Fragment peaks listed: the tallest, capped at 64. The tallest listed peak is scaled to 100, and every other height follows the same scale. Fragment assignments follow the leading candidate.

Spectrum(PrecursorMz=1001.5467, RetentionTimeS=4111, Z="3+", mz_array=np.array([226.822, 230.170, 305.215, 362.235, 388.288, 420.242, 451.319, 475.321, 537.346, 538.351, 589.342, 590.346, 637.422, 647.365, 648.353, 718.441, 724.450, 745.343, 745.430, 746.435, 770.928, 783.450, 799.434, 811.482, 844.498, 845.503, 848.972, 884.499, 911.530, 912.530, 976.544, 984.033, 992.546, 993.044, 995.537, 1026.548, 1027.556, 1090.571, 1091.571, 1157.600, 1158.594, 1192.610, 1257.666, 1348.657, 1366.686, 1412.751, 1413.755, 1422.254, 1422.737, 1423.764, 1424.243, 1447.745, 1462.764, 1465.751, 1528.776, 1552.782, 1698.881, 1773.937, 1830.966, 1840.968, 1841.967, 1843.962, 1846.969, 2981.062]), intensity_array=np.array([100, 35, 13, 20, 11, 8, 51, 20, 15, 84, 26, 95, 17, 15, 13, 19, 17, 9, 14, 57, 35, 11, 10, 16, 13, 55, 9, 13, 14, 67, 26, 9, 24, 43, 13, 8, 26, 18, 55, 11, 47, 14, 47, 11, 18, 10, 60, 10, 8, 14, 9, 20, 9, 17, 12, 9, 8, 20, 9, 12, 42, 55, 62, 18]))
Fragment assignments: [(451.319, "y1 +K[+304.2071]"), (538.351, "y2 +S"), (783.450, "y5 +GST"), (884.499, "y6 +T"), (1462.764, "y12"), (420.242, "b1 +[+304.2071]-D"), (648.353, "b3 +LD"), (770.928, "b8 2+"), (799.434, "b9 2+ +G"), (848.972, "b10 2+ +V"), (995.537, "precursor-H2O 3+"), (305.215, "intact tag")]
Candidate sequences: {"[+304.2071]-DLDK[+304.2071]MTLN[+0.9840]GVTYSATGSTSK[+304.2071]": "80%", "none of these": "20%"}
Neutral mass: 3001.618 Da

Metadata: The peptides come from proteins digested with trypsin. The instrument in this experiment was Orbitrap Fusion Lumos.